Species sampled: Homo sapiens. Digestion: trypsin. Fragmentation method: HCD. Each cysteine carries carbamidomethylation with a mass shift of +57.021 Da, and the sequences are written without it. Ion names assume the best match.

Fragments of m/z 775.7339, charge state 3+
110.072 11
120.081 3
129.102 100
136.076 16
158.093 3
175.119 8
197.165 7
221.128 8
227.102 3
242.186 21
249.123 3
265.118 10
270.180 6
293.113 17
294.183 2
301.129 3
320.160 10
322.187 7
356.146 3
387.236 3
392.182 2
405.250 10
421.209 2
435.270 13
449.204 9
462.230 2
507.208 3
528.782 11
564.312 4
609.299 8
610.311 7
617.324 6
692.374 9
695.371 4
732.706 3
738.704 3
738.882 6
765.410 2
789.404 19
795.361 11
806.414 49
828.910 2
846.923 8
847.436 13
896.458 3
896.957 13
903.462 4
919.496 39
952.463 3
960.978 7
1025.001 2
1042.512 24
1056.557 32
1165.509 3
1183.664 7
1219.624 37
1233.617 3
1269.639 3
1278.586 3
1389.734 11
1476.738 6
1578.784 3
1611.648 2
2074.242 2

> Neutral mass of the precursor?
First m/z − 1.00728, then × 3: 2324.180 Da.

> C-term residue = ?
Arginine, i.e. R.

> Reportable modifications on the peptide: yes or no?
None to report.

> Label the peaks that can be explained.
m/z 110.072: imm. H
m/z 120.081: imm. F
m/z 136.076: imm. Y
m/z 158.093: y1-NH3
m/z 175.119: y1
m/z 242.186: b2
m/z 265.118: int(YE-CO)
m/z 293.113: int(YE)
m/z 301.129: int(YH)
m/z 322.187: y2
m/z 387.236: b3-H2O
m/z 392.182: int(YEV)
m/z 405.250: b3
m/z 421.209: int(KYE)
m/z 435.270: y3
m/z 507.208: int(YEVD)
m/z 528.782: y8++
m/z 564.312: y4
m/z 610.311: y9++
m/z 692.374: y5
m/z 695.371: y11++
m/z 738.882: y12++
m/z 789.404: y13++
m/z 806.414: y6
m/z 846.923: y14++
m/z 896.458: y15++
m/z 919.496: y7
m/z 952.463: y16-NH3++
m/z 960.978: y16++
m/z 1042.512: y17++
m/z 1056.557: y8
m/z 1219.624: y9
m/z 1269.639: b11
m/z 1389.734: y11
m/z 1476.738: y12

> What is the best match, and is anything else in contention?
LKYEVDTSGIYHINQEIFR
Match confidence: 99%

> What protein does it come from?
Alpha-2,8-sialyltransferase 8E (ST8SIA5, O15466), residues 130 to 148.

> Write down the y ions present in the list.
y1, y2, y3, y4, y5, y6, y7, y8, y9, y11, y12, y13, y14, y15, y16 and y17.